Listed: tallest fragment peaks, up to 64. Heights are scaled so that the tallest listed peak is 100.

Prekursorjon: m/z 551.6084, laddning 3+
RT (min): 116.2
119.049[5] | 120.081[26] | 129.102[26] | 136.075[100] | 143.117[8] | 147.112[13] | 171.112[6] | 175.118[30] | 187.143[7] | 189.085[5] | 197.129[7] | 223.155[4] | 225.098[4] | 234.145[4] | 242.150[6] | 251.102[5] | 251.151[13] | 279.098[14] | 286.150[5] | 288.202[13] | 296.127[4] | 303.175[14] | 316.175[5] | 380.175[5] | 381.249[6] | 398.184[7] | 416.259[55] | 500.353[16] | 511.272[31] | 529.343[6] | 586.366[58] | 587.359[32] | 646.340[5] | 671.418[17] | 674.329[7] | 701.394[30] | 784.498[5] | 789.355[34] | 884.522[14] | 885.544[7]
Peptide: HLM[Oxidation]LYDYDGILQR [99%]
PTMs: oxidation on M3
Chemical formula: C74H113N19O22S
Precursor mass error: +0.3 ppm
Explained intensity: 67%
Bonds covered: 11 of 12
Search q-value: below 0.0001
Protein match: Dehydrodolichyl diphosphate synthase complex subunit NUS1 (NUS1, Q12063)
Taxon: Saccharomyces cerevisiae
Precursor neutral mass: 1651.803 Da
Residues the ladder does not order: H1-L2
Annotated peaks:
| m/z | ion |
|---|---|
| 136.075 | Imm-Y |
| 143.117 | internal GI-CO |
| 171.112 | internal GI |
| 175.118 | y1 |
| 223.155 | a2 |
| 242.150 | internal LQ |
| 251.102 | internal YD-CO |
| 251.151 | b2 |
| 279.098 | internal YD |
| 286.150 | y2-NH3 |
| 303.175 | y2 |
| 380.175 | b3-H2O |
| 398.184 | b3 |
| 416.259 | y3 |
| 511.272 | b4 |
| 529.343 | y4 |
| 586.366 | y5 |
| 646.340 | a5 |
| 674.329 | b5 |
| 701.394 | y6 |
| 789.355 | b6 |

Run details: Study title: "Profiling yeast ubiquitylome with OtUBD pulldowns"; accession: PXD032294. Sample: Saccharomyces cerevisiae. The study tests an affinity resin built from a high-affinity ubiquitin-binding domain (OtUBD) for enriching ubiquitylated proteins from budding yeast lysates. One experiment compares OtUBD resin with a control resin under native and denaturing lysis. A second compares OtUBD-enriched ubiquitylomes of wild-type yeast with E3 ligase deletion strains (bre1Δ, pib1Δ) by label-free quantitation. Recorded for this sample: material: whole cell lysate, affinity pulldown eluate; medium: YPD; time: mid-exponential phase. Digestion of the proteins employed trypsin. The instrument was Q Exactive.